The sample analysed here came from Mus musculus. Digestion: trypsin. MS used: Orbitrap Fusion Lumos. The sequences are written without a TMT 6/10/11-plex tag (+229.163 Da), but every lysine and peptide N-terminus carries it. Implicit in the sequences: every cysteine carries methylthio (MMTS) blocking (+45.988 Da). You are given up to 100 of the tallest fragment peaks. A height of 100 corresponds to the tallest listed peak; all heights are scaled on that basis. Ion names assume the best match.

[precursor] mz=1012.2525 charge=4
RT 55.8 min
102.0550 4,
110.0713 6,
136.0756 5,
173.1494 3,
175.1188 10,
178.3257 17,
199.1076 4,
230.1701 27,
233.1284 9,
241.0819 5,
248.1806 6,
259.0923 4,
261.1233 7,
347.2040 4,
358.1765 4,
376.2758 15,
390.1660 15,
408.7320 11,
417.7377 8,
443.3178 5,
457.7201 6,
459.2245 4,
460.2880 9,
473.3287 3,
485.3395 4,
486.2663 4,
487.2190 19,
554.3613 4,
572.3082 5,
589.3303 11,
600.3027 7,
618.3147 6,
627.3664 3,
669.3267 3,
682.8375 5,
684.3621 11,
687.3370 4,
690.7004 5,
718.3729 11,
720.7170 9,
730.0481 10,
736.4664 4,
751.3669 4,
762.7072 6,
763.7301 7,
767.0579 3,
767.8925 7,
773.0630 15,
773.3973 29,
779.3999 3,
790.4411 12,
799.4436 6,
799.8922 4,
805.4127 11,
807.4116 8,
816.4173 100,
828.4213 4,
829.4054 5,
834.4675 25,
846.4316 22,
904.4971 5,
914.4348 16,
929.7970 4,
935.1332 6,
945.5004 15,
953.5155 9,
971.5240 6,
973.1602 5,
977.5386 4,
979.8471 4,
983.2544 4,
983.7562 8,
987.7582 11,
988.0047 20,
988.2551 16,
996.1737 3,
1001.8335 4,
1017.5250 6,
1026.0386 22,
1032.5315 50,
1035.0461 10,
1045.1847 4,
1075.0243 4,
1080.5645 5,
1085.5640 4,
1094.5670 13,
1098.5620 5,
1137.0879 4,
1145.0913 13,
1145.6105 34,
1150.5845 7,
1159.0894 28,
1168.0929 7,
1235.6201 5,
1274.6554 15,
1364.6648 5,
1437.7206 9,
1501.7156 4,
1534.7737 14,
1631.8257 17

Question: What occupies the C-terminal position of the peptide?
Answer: Arginine, i.e. R.

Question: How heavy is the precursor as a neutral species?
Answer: 4044.981 Da, i.e. (m/z − 1.00728) × 4.

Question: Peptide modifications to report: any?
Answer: Affirmative: phosphorylation on S3.

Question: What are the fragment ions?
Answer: 102.0550 = imm. E | 110.0713 = imm. H | 136.0756 = imm. Y | 175.1188 = y1 | 230.1701 = intact tag | 233.1284 = int. PY-CO | 241.0819 = int. EE-H2O | 259.0923 = int. EE | 261.1233 = int. PY | 347.2040 = y3 | 358.1765 = int. PPY | 390.1660 = int. PYE | 408.7320 = b5-H3PO4 2+ | 457.7201 = b5 2+ | 460.2880 = y4 | 485.3395 = b2 | 487.2190 = int. EPPY | 554.3613 = b3-H3PO4 | 572.3082 = y5-NH3 | 589.3303 = y5 | 600.3027 = int. PPYEI | 627.3664 = int. PGKD | 687.3370 = int. PPYEIS | 718.3729 = y6 | 762.7072 = b15 3+ | 767.8925 = y13 2+ | 773.3973 = b9-NH3 2+ | 790.4411 = b10-H3PO4 2+ | 807.4116 = y14-H2O 2+ | 816.4173 = y14 2+ | 828.4213 = y7-H2O | 829.4054 = y7-NH3 | 846.4316 = y7 | 904.4971 = b12-H3PO4 2+ | 914.4348 = b5 | 945.5004 = y8 | 953.5155 = b6-H3PO4 | 987.7582 = precursor-H3PO4 4+ | 988.0047 = precursor-H3PO4 4+ isotope | 988.2551 = precursor-H3PO4 4+ 2nd isotope | 1026.0386 = b14-H3PO4 2+ | 1032.5315 = y9 | 1075.0243 = b14 2+ | 1094.5670 = b15-H3PO4 2+ | 1145.6105 = y10 | 1159.0894 = b16-H3PO4 2+ | 1274.6554 = y11 | 1437.7206 = y12 | 1534.7737 = y13 | 1631.8257 = y14

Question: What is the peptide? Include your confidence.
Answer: VRS[+79.9663]FDHPGKDVEQDHEPPYEISVQEEITAR
Assignment confidence: 0.99